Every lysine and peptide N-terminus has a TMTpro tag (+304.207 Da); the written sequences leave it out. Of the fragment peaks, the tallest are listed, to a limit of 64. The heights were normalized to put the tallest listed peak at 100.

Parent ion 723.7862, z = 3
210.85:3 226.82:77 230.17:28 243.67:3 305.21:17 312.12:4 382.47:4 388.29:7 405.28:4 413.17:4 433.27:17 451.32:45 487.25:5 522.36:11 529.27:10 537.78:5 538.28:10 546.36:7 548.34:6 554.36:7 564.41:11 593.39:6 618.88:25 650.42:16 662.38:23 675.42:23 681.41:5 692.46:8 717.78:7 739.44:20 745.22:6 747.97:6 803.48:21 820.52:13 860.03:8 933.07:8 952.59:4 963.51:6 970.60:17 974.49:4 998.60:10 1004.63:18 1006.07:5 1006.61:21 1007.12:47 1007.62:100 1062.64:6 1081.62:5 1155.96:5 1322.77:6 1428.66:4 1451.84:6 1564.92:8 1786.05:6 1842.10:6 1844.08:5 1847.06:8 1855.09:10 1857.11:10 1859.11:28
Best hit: QLEKELQQLK - confident, 99%
Calculated mass: 2168.3350 Da
Share of listed intensity explained: 30%
Bonds covered: 9 of 9
Residues whose order the peaks leave open: none
Ions assigned: 451.32 -> y1, 618.88 -> b5++, 675.42 -> b6++, 803.48 -> b8++, 739.44 -> b7++, 305.21 -> intact tag, 433.27 -> b1, 820.52 -> y4, 564.41 -> y2, 860.03 -> b9++, 692.46 -> y3, 717.78 -> parent-H2O+++, 554.36 -> b4++, 546.36 -> b2, 747.97 -> y7++, 1062.64 -> y6, 405.28 -> a1

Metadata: The digest was prepared with trypsin. MS/MS acquired on Orbitrap Fusion Lumos.